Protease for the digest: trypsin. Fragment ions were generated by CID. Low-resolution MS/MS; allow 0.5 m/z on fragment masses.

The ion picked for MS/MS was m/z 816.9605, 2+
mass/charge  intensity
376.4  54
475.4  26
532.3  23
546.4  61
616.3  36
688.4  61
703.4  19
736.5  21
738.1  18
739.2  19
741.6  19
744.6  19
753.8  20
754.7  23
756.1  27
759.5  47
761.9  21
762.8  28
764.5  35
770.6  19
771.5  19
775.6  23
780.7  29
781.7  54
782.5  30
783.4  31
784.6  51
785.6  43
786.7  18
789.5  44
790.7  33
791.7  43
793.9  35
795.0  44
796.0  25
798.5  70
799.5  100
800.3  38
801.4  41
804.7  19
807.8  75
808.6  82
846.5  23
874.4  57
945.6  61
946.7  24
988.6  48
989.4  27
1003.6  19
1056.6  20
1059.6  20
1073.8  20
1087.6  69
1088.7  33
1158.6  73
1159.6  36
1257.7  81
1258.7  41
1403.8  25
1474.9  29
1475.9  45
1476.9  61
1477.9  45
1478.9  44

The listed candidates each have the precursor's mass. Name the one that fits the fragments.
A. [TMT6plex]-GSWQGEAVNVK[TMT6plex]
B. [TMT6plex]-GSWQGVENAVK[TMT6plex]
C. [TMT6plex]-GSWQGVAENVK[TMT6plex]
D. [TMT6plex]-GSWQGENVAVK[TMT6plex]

D, i.e. [TMT6plex]-GSWQGENVAVK[TMT6plex].

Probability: 99%
Interpreted peaks:
376.4,y1
475.4,y2
532.3,a3
546.4,y3
688.4,b4
759.5,y5
807.8,precursor-H2O++
874.4,b6
945.6,y7
946.7,y7 iso1
988.6,b7
989.4,b7 iso1
1056.6,y8-NH3
1059.6,a8
1073.8,y8
1087.6,b8
1088.7,b8 iso1
1158.6,b9
1159.6,b9 iso1
1257.7,b10
1258.7,b10 iso1